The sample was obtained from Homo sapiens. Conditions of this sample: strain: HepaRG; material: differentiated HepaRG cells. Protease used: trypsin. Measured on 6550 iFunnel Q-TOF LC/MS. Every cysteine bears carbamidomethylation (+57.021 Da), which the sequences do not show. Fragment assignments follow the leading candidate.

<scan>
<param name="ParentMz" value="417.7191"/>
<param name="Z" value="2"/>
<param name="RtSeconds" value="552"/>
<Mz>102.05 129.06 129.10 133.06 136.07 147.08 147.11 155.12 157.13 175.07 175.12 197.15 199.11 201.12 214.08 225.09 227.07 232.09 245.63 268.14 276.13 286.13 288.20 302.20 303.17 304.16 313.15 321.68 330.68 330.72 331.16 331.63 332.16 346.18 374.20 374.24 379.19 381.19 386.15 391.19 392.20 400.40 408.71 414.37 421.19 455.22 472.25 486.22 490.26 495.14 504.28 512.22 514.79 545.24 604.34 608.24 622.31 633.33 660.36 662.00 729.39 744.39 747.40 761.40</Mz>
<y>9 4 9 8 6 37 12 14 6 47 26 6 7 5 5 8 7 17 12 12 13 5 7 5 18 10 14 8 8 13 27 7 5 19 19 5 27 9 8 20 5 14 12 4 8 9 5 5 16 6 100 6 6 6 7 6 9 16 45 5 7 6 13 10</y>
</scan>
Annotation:
ion	m/z
y1	175.12
y3	391.19
y4	504.28
y6	747.40
y6^2	374.20
b3	331.16
y6-18	729.39
b2-17	199.11
b3-18	313.15
a3	303.17
precursor-18^2	408.71
immonium E	102.05
Candidate sequences:
  SKDLESR (leaning, 75%)
Precursor neutral mass: 833.424 Da